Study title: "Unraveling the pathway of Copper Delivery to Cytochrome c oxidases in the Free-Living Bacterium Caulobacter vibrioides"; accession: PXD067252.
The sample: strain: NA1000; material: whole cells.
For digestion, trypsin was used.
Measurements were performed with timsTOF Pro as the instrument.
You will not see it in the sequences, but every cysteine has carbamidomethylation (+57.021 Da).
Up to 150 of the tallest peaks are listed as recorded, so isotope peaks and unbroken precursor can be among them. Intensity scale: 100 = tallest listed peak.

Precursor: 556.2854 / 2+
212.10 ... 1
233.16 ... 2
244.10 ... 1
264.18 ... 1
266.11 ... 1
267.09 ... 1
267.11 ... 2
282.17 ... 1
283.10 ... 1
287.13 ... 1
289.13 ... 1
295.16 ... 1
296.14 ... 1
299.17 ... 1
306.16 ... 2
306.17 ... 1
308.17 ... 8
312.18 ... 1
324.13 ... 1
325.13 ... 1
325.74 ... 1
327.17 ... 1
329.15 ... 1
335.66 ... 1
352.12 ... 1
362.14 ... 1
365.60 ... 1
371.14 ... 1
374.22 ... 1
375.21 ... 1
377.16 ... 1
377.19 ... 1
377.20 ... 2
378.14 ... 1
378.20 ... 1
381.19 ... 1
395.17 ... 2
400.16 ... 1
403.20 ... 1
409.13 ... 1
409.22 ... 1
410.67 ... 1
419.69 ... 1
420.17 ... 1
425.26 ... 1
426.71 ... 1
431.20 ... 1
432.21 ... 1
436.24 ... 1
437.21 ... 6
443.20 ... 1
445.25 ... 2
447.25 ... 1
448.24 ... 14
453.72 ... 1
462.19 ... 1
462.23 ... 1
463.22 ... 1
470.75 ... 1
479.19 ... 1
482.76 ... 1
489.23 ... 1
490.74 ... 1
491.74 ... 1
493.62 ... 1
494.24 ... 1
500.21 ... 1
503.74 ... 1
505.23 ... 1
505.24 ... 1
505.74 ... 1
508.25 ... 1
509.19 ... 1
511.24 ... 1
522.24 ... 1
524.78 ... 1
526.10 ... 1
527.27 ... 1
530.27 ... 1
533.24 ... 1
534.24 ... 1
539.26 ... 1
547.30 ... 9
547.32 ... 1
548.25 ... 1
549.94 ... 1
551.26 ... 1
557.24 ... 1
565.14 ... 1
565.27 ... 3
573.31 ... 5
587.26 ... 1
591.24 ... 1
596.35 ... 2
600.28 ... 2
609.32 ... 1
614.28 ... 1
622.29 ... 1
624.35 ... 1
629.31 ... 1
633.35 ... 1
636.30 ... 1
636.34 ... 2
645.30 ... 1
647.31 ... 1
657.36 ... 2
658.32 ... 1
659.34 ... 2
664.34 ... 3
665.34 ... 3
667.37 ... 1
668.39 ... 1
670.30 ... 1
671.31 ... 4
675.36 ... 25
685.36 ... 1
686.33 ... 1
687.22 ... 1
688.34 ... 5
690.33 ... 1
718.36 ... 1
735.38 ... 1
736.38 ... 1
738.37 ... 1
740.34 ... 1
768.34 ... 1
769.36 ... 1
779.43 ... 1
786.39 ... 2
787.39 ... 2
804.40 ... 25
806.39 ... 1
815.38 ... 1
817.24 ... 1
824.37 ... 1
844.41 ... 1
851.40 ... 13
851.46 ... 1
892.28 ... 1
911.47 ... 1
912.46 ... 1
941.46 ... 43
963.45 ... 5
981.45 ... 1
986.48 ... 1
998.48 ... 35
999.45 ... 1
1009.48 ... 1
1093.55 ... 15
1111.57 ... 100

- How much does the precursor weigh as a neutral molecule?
  First m/z − 1.00728, then × 2: 1110.556 Da.

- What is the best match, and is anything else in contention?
  IGHEQVAAMR - 99%

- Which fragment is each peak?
  306.16 y2; 377.19 y3; 448.24 y4; 547.30 y5; 675.36 y6; 804.40 y7; 941.46 y8; 998.48 y9; 308.17 b3; 437.21 b4; 565.27 b5; 664.34 b6; 735.38 b7; 289.13 y2-17; 431.20 y4-17; 786.39 y7-18; 462.23 y8-18^2; 981.45 y9-17; 490.74 y9-18^2; 548.25 b5-17; 647.31 b6-17; 718.36 b7-17; 409.22 a4; 1111.57 parent; 267.11 int HE; 299.17 int QVA; 324.13 int GHE; 377.16 int HEQ-18; 395.17 int HEQ; 494.24 int HEQV; 736.38 b7 isotope; 787.39 y7-18 isotope

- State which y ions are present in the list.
  y2, y3, y4, y5, y6, y7, y8 and y9.

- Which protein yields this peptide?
  Methyltransferase (CCNA_01069, A0A0H3C8J9), residues 307 to 316.